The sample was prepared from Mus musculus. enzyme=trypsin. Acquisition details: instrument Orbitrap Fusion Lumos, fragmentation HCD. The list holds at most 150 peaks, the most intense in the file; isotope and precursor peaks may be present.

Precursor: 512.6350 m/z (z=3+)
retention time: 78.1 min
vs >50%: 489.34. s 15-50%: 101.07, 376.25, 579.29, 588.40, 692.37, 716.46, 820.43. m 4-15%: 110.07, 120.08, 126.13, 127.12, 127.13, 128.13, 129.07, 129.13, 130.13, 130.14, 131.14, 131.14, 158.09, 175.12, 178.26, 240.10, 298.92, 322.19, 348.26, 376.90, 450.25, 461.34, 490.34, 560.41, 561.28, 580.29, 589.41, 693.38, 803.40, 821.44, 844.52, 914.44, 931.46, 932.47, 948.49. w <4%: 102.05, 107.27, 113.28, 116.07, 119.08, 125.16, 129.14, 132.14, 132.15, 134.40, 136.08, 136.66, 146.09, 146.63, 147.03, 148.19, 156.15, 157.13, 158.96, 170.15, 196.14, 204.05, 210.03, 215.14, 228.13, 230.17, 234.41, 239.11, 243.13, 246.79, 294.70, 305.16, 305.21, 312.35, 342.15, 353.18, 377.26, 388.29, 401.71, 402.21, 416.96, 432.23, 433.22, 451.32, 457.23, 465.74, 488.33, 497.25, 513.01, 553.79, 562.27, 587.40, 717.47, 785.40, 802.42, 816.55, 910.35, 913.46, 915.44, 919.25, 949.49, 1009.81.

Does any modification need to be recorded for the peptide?
Yes, namely a TMTpro tag on the N-terminus.

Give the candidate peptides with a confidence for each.
1. [+304.2071]-ALVQQLEQFR (prob. 99%)

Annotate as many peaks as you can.
imm. Q at 101.07, imm. E at 102.05, imm. F at 120.08, reporter ion at 126.13, reporter ion at 127.12, reporter ion at 127.13, reporter ion at 128.13, reporter ion at 129.13, reporter ion at 129.14, reporter ion at 130.13, reporter ion at 130.14, reporter ion at 131.14, reporter ion at 131.14, reporter ion at 132.14, reporter ion at 132.15, y(1)-NH3 at 158.09, y(1) at 175.12, int LE-CO at 215.14, int VQ at 228.13, int LE at 243.13, y(2)-NH3 at 305.16, cleaved tag at 305.21, y(2) at 322.19, a(1) at 348.26, b(1) at 376.25, b(1) 13C at 377.26, y(6)-H2O++ at 401.71, y(6)-H2O++ 13C at 402.21, y(3)-H2O at 432.23, y(3)-NH3 at 433.22, y(3) at 450.25, a(2) at 461.34, y(7)-H2O++ at 465.74, b(2) at 489.34, b(2) 13C at 490.34, a(3) at 560.41, y(4)-H2O at 561.28, y(4)-NH3 at 562.27, y(4) at 579.29, y(4) 13C at 580.29, b(3) at 588.40, b(3) 13C at 589.41, y(5) at 692.37, y(5) 13C at 693.38, b(4) at 716.46, b(4) 13C at 717.47, y(6)-H2O at 802.42, y(6)-NH3 at 803.40, y(6) at 820.43, y(6) 13C at 821.44, b(5) at 844.52, y(7)-NH3 at 931.46, y(7)-NH3 13C at 932.47, y(7) at 948.49, y(7) 13C at 949.49